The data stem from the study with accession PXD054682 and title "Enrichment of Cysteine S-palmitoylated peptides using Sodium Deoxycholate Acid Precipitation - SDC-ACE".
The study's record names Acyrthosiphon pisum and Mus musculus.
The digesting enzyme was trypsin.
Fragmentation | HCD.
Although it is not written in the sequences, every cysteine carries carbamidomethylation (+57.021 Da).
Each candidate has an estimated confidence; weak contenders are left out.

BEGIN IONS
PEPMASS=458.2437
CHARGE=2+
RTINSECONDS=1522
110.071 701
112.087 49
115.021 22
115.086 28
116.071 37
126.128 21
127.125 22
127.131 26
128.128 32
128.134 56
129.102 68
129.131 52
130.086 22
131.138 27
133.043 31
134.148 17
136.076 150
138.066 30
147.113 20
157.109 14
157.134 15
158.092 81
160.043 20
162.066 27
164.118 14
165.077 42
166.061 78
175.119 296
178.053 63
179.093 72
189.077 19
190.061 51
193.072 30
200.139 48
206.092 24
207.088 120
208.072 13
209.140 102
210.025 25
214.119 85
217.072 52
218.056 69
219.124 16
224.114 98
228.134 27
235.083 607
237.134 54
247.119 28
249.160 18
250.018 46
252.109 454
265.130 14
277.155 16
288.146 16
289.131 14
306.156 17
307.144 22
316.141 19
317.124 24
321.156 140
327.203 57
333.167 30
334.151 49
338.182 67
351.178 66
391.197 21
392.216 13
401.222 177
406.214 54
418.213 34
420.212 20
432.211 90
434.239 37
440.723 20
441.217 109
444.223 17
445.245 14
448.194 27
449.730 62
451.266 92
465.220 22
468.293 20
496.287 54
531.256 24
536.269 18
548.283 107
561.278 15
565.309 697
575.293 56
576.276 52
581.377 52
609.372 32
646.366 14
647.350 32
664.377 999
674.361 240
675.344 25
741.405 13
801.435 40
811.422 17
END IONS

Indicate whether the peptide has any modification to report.
No.

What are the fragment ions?
175.119 -> y1, 338.182 -> y2, 451.266 -> y3, 565.309 -> y4, 664.377 -> y5, 801.435 -> y6, 401.222 -> y6^2+, 252.109 -> b2, 351.178 -> b3, 465.220 -> b4, 157.109 -> y1-H2O, 158.092 -> y1-NH3, 321.156 -> y2-NH3, 434.239 -> y3-NH3, 548.283 -> y4-NH3, 647.350 -> y5-NH3, 235.083 -> b2-NH3, 333.167 -> b3-H2O, 334.151 -> b3-NH3, 448.194 -> b4-NH3, 561.278 -> b5-NH3, 224.114 -> a2, 449.730 -> prec-NH3^2+, 200.139 -> NL-CO internal, 209.140 -> HV-CO internal, 214.119 -> VN internal, 228.134 -> NL internal, 237.134 -> HV internal, 249.160 -> LY-CO internal, 277.155 -> LY internal, 327.203 -> VNL internal, 391.197 -> NLY internal, 110.071 -> immonium H, 112.087 -> immonium R-NH3, 136.076 -> immonium Y

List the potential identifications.
NHVNLYR
Estimated confidence: 0.99

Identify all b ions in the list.
b2, b3 and b4.

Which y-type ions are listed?
y1, y2, y3, y4, y5 and y6.